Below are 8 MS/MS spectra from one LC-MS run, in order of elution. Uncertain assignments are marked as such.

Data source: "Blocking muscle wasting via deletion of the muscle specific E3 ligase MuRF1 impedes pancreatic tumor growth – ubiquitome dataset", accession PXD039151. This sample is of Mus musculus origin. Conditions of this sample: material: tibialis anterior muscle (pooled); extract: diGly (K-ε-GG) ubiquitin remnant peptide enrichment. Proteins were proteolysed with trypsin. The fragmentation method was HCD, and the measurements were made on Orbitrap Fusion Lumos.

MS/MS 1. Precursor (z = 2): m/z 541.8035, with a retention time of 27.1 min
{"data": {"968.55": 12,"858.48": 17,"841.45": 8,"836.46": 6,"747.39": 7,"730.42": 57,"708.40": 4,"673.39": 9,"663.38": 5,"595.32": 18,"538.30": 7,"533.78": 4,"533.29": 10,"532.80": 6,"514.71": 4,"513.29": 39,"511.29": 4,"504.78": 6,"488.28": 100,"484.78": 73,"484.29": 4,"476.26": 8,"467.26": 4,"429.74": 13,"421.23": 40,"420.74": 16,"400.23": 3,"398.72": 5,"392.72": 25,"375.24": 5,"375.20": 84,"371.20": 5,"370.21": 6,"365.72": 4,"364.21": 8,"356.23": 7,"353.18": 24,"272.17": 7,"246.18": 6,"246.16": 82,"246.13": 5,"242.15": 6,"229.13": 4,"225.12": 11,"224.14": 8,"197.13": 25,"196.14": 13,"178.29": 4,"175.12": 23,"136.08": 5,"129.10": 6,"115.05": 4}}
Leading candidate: (pyro)-QIQK(gg)LEAR [0.50]; alternatively (pyro)-QLQK(gg)LEAR [0.50]
Leucine and isoleucine cannot be told apart here.
Annotation (best match): y_1 (175.12) | a_2 (197.13) | b_2 (225.12) | y_2-NH3 (229.13) | int(IQ) (242.15) | y_2 (246.16) | b_3 (353.18) | int(K(gg)L) (356.23) | y_5++ (365.72) | int(QK(gg)) (371.20) | y_3 (375.20) | y_6-H2O++ (420.74) | y_6-NH3++ (421.23) | y_6++ (429.74) | int(IQK(gg)) (484.29) | y_4 (488.28) | parent-H2O++ (532.80) | parent-NH3++ (533.29) | b_4 (595.32) | b_5 (708.40) | y_5 (730.42) | y_6-NH3 (841.45) | y_6 (858.48)

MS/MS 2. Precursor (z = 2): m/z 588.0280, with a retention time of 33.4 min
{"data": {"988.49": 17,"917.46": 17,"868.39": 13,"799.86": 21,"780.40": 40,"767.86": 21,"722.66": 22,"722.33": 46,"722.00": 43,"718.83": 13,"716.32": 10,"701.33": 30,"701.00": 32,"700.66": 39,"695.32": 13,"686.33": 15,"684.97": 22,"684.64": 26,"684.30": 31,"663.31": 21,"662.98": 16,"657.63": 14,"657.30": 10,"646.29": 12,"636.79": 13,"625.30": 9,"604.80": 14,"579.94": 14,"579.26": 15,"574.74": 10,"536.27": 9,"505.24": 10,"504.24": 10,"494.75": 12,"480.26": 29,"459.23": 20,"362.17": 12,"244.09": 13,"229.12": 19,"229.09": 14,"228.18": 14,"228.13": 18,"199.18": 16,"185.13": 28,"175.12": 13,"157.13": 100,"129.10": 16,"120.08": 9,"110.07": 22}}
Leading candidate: unassigned

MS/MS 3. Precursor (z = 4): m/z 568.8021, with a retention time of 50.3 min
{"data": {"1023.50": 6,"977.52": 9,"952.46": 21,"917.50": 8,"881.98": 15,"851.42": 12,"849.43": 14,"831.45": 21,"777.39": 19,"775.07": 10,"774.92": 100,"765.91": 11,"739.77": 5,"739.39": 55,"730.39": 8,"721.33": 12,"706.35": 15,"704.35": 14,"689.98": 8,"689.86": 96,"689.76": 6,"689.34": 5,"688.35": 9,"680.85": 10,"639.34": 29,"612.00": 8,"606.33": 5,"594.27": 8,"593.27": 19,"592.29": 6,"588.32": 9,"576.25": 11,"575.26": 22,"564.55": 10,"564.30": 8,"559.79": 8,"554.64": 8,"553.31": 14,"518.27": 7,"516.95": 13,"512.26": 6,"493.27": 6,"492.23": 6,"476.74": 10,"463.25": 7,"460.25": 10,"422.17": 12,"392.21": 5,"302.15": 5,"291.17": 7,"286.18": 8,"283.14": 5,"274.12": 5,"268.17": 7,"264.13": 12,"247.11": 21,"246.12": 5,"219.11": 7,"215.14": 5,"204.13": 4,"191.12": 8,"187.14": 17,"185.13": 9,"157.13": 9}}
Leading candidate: TIC(cam)LVTGTRKM(ox)LSAFNATSGK [0.90]
Intensity explained: 38% | Cleavages seen: 8 of 20 | Protein's organism: Mus musculus | Order not fixed by the main ion series: T1-I2, C3-M11, L12-S13, F15-N16, G20-K21
Annotation: a_2 (187.14) | y_2 (204.13) | b_2 (215.14) | y_3 (291.17) | y_4 (392.21) | y_5 (463.25) | b_13+++ (493.27) | b_14+++ (516.95) | parent-H2O++++ (564.30) | parent-NH3++++ (564.55) | b_11++ (639.34) | y_7-H2O (706.35) | b_13-H2O++ (730.39) | b_13++ (739.39) | b_14-H2O++ (765.91) | b_14++ (774.92) | y_8-H2O (777.39) | y_10-H2O (977.52)

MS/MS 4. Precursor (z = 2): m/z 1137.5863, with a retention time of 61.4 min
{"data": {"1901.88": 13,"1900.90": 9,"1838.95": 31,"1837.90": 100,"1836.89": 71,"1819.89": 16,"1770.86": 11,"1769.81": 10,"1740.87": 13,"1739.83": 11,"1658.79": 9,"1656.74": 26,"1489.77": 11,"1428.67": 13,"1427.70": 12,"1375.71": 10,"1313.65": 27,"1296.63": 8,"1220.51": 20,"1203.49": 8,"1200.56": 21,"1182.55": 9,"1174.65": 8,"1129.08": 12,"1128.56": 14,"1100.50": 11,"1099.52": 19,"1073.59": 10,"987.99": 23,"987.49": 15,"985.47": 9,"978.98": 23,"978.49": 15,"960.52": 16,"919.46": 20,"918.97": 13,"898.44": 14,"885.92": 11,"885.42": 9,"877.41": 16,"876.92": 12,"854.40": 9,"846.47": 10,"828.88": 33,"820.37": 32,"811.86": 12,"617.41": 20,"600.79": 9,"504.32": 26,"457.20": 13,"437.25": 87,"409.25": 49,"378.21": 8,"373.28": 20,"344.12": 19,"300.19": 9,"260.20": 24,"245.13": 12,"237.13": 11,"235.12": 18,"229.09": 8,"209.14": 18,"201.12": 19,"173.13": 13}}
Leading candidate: unknown

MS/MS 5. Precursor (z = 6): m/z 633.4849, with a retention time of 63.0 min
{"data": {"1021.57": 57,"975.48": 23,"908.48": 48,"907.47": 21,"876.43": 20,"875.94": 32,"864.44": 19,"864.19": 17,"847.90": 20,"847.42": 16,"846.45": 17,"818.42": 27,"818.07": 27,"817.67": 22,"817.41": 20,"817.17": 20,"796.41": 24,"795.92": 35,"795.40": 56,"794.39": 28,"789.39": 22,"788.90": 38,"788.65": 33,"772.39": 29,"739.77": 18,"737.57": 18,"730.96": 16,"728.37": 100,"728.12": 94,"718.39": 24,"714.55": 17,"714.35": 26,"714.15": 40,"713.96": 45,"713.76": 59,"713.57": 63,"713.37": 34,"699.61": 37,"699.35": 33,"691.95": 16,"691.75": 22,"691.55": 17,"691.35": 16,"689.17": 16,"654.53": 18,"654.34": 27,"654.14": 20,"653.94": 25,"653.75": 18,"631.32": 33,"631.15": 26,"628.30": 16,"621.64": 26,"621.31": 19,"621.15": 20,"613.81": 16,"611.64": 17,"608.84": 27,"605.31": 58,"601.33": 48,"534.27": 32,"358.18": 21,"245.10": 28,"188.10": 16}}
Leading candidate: NTQGMLK(gg)DTQLHLDDALRGQDDLKEQLAMVER [0.85]
Intensity explained: 16% | Cleavages seen: 8 of 31 | Protein's organism: Mus musculus | Order not fixed by the main ion series: N1-L11, L13-D22, L23-K24, M29-R32
Annotation: a_2 (188.10) | y_4 (534.27) | y_5 (605.31) | y_10++ (608.84) | y_6 (718.39) | y_20+++ (772.39) | b_13-H2O++ (788.90) | b_13-NH3++ (789.39) | y_21+++ (818.07) | y_7 (846.45) | y_8 (975.48)

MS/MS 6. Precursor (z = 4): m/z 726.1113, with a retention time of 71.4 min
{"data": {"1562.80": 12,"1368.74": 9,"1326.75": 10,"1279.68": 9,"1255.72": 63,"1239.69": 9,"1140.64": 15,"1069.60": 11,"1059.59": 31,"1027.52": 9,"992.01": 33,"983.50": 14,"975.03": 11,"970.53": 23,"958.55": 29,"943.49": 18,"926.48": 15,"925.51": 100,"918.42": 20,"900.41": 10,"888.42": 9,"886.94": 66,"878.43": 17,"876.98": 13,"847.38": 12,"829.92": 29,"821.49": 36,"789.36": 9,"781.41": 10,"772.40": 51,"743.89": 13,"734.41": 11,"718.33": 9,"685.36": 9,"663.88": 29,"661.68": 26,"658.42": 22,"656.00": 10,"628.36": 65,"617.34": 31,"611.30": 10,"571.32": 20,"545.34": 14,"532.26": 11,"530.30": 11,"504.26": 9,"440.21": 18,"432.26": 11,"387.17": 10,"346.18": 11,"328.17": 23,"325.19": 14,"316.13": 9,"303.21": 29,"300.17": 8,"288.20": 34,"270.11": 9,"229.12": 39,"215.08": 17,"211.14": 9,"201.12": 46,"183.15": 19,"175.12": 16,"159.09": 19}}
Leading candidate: no confident match
Some peaks fit a peptide that may have been co-isolated: MTLWWEAPLNDGC(cam)APVTHYIIEKR (4+), giving y_1 (175.12) | y_2 (303.21) | b_3 (346.18) | y_3 (432.26) | b_4 (532.26) | y_4 (545.34) | y_5 (658.42) | b_5 (718.33) | y_6 (821.49) | b_6 (847.38) | b_7 (918.42) | y_7 (958.55) | y_10 (1255.72) | y_11 (1326.75)

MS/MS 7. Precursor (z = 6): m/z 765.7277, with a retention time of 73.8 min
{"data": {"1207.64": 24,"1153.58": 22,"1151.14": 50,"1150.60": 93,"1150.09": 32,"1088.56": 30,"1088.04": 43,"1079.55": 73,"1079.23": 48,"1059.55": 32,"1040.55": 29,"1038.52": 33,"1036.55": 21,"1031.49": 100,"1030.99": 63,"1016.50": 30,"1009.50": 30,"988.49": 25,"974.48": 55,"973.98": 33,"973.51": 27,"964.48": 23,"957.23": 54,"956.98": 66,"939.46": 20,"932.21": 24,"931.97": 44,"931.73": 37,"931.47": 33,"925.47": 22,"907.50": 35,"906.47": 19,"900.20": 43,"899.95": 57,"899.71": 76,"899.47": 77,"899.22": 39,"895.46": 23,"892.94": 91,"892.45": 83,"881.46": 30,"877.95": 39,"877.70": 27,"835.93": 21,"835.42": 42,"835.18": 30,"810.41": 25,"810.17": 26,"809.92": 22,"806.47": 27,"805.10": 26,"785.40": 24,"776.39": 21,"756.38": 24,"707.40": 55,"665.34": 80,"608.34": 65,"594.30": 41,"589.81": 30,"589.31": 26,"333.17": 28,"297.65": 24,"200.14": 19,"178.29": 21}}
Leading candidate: unknown

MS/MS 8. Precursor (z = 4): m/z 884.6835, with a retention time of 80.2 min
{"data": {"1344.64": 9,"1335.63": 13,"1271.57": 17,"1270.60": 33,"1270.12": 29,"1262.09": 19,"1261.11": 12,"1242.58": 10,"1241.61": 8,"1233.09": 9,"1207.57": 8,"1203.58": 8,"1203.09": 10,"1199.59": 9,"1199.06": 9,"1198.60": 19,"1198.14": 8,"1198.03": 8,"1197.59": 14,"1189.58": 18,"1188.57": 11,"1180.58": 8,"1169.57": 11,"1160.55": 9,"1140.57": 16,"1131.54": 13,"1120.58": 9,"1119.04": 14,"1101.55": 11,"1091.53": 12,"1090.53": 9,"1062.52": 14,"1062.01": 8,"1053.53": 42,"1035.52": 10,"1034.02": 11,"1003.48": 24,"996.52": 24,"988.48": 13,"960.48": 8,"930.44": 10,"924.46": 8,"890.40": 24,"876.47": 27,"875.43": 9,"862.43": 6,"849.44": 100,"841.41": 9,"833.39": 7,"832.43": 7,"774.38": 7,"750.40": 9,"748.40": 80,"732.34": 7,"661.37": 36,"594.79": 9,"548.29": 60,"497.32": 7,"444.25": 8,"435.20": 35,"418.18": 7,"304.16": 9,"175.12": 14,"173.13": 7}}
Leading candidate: unidentified
Some peaks fit a peptide that may have been co-isolated: KLSDQC(cam)TGLQGFLVFHSFGGGTGSGFTSLLMER (4+), giving y_1 (175.12) | y_2 (304.16) | y_3 (435.20) | b_4 (444.25) | y_4 (548.29) | y_5 (661.37) | b_6 (732.34) | y_6 (748.40) | y_7 (849.44) | b_8 (890.40) | y_8 (996.52) | b_10 (1131.54) | y_10 (1140.57) | b_11 (1188.57) | y_11 (1197.59) | b_12 (1335.63)